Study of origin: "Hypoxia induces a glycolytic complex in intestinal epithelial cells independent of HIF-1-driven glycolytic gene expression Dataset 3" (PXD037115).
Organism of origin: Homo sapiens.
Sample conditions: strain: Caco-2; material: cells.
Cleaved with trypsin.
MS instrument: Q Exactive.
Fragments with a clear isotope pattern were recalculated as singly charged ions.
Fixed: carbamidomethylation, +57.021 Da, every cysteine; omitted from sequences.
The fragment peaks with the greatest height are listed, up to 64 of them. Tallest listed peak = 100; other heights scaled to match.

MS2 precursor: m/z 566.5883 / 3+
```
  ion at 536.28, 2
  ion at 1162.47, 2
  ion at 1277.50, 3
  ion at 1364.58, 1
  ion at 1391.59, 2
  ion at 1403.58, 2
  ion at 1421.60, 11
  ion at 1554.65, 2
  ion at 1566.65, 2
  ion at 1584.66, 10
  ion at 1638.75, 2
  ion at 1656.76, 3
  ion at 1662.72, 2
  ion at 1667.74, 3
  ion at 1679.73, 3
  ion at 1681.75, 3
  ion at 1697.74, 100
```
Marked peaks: 536.28: y4; 1162.47: b11; 1277.50: b12; 1364.58: y12; 1403.58: y13-H2O; 1421.60: y13; 1566.65: y14-H2O; 1584.66: y14; 1697.74: precursor
Putative IDs:
  LYGPSSVSFADDFVR plus a potassium ion in place of a proton (+37.956 Da), site not determined (40%)